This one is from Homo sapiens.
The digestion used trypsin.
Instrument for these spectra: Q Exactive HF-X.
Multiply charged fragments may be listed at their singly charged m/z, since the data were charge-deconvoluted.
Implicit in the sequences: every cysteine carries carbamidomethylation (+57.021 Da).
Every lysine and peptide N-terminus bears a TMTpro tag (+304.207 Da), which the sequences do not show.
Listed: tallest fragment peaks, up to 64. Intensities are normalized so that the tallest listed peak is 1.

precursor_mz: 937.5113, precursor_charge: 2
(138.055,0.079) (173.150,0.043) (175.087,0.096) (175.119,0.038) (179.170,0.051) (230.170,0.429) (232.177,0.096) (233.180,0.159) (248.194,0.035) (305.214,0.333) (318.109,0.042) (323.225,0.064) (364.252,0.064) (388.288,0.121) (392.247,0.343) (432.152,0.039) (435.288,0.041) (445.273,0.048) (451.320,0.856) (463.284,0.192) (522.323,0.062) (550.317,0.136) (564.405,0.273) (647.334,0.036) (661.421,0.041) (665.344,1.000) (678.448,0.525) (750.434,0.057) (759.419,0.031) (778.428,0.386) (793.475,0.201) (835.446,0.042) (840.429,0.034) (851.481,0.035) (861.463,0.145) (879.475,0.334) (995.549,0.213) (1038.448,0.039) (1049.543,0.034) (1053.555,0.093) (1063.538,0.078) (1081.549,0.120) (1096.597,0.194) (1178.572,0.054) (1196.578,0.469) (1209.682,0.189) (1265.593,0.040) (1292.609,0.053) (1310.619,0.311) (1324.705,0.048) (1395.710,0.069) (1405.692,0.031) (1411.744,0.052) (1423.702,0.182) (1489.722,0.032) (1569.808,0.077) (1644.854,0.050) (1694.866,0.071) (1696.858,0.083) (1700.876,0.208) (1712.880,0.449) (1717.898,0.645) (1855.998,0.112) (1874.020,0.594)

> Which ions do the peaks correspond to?
305.21 [whole tag]; 318.11 [int. W(+15.99)D]; 364.25 [a1+]; 392.25 [b1+]; 432.15 [int. W(+15.99)DN]; 435.29 [a2+]; 445.27 [b2-H2O+]; 451.32 [y1+]; 463.28 [b2+]; 522.32 [a3+]; 550.32 [b3+]; 564.41 [y2+]; 647.33 [b4-H2O+]; 661.42 [y3-NH3+]; 665.34 [b4+]; 678.45 [y3+]; 750.43 [a5+]; 778.43 [b5+]; 793.48 [y4+]; 851.48 [a6+]; 861.46 [b6-H2O+]; 879.48 [b6+]; 995.55 [y5+]; 1053.56 [a7+]; 1063.54 [b7-H2O+]; 1081.55 [b7+]; 1096.60 [y6+]; 1178.57 [b8-H2O+]; 1196.58 [b8+]; 1209.68 [y7+]; 1292.61 [b9-H2O+]; 1310.62 [b9+]; 1324.71 [y8+]; 1395.71 [a10+]; 1405.69 [b10-H2O+]; 1411.74 [y9+]; 1423.70 [b10+]; 1874.02 [parent+]

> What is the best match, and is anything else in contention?
* SASDLTW(+15.99)DNLK, 90%

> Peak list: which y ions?
y1, y2, y3, y4, y5, y6, y7, y8 and y9.

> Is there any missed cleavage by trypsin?
No, none.

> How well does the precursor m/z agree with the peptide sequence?
The theoretical m/z is 937.5112, which gives an error of +0.1 ppm.